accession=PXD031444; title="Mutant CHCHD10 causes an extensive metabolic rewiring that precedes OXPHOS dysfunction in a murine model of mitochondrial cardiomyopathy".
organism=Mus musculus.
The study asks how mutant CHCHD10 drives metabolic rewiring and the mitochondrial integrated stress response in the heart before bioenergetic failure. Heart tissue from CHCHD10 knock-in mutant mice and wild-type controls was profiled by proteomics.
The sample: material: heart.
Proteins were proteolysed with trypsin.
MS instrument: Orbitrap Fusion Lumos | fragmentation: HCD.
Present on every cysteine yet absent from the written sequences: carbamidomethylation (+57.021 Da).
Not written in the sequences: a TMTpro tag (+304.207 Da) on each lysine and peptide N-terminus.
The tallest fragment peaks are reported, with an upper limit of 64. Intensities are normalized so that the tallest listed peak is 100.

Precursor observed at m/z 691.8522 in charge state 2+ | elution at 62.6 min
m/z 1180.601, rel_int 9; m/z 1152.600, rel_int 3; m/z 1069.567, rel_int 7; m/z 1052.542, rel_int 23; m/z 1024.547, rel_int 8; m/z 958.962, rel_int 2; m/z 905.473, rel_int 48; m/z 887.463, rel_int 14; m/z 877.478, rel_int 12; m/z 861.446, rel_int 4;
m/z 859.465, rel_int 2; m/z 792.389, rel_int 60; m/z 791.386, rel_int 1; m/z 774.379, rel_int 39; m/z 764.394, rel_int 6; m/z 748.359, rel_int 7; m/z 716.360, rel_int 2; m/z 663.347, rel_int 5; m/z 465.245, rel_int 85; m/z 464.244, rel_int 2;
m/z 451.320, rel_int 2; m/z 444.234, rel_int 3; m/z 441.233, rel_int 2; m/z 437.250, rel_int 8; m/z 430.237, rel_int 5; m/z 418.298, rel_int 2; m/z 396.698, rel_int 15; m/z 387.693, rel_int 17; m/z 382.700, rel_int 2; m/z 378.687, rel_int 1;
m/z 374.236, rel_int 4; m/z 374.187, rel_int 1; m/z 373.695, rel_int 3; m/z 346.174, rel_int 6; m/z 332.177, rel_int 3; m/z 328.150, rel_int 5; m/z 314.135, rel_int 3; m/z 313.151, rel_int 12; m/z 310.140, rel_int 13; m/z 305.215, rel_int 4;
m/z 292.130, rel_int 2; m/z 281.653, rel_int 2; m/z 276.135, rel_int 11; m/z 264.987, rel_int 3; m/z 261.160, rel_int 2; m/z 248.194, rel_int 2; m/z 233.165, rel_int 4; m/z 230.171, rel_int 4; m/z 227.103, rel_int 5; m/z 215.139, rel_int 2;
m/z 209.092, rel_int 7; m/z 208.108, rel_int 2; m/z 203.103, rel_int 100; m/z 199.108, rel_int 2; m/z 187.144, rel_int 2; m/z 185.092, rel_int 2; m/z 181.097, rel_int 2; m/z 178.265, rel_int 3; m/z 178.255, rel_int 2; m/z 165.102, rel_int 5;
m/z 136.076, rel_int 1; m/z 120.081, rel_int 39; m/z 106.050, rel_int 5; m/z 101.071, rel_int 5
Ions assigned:
y1 +S: 106.050
y2 +P: 203.103
b1 +C: 465.245
b4 +PET: 792.389
b5 +L: 905.473
b6 +F: 1052.542
b7 +Q: 1180.601
y2-H2O: 185.092
y3-H2O: 313.151
y3-NH3: 314.135
b4-H2O: 774.379
b5-H2O: 887.463
a1: 437.250
a3: 663.347
a4: 764.394
a5: 877.478
a6: 1024.547
a7: 1152.600
TL-CO internal: 187.144
PE-CO internal: 199.108
PE-H2O internal: 209.092
TL internal: 215.139
PE internal: 227.103
LF-CO internal: 233.165
LF internal: 261.160
FQ internal: 276.135
PET-H2O internal: 310.140
PET internal: 328.150
PETL internal: 441.233
PETLFQ internal: 716.360
imm Q: 101.071
imm F: 120.081
cleaved tag: 305.215
Top candidate: CPETLFQPS, 99%
Mass error: +1.9 ppm
Neutral mass: 1381.690 Da